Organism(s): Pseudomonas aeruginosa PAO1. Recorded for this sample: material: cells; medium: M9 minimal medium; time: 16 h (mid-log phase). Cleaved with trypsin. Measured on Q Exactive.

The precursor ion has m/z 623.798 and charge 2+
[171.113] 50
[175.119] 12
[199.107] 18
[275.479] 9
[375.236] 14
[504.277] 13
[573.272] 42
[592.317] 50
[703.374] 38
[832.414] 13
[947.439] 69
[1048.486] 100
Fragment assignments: 175.119 y1 | 375.236 y3 | 504.277 y4 | 703.374 y6 | 832.414 y7 | 947.439 y8 | 1048.486 y9 | 573.272 y10++ | 199.107 b2 | 171.113 a2
Potential peptides:
1. TPTDEAQESLR (99%)
Modified residues: none
Chemical formula: C50H83N15O22
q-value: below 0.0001
From protein: Glycine oxidase (thiO, P33642)
Order not fixed by the main ion series: A6-Q7, S9-L10